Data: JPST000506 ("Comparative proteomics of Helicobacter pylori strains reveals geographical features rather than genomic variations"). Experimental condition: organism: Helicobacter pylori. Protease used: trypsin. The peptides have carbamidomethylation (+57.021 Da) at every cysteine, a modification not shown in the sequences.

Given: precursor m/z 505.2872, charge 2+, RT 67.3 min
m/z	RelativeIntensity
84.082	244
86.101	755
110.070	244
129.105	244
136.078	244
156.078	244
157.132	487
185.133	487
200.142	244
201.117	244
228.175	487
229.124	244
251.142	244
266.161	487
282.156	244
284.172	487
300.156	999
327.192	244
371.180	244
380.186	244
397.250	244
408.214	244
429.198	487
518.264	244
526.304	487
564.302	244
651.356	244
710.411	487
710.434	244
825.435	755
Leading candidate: ALDAIEIHK (prob. 99%)
Modified residues: none
Precursor mass error: -0.5 ppm
From protein: Lipoprotein (HK440_03435, A0AAE7DU92)
Protein positions: 242-250
Organism: Helicobacter pylori
Observed mass: 1008.560 Da
Order not fixed by the main ion series: A1-L2, H8-K9
Peak identities:
284.172: y2
397.250: y3
526.304: y4
710.411: y6
825.435: y7
185.133: b2
300.156: b3
371.180: b4
266.161: y2-H2O
282.156: b3-H2O
157.132: a2
380.186: internal-EIH
429.198: internal-DAIE
84.082: immonium K-NH3
110.070: immonium H